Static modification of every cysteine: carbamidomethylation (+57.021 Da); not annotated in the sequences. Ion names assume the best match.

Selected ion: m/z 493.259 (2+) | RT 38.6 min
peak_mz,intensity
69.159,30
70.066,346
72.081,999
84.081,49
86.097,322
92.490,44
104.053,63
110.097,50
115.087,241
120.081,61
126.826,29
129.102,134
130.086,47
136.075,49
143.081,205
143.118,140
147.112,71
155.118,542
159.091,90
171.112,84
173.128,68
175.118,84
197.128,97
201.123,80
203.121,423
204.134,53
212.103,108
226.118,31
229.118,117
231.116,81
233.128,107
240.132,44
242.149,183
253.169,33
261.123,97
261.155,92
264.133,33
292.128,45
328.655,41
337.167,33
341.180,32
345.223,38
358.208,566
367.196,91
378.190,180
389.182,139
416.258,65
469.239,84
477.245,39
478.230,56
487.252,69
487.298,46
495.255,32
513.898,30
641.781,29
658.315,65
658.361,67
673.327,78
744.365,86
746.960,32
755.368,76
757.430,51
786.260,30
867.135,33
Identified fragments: 70.07 imm P, 72.08 imm V, 84.08 imm K-NH3, 115.09 a2, 129.10 y1-H2O, 130.09 y1-NH3, 143.08 b2, 143.12 internal AV-CO, 147.11 y1, 159.09 imm W, 171.11 internal AV, 212.10 internal PN, 242.15 b3, 261.16 y2, 328.66 y5-NH3 2+, 337.17 y5 2+, 341.18 y3-NH3, 358.21 y3, 469.24 y4-H2O, 487.25 y4, 673.33 y5, 744.37 y6
Shortlist:
1. AAVAWEPNK - 0.99
PTMs: none
Calculated monoisotopic mass: 984.5029 Da
Backbone bonds with an ion: 7 of 8
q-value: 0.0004
Precursor neutral mass: 984.503 Da

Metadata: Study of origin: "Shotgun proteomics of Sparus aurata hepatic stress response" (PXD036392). Origin (species): Sparus aurata. The sample: material: liver; trial: overcrowding; time: 54 days. The protease used was trypsin. These spectra were measured on Q Exactive.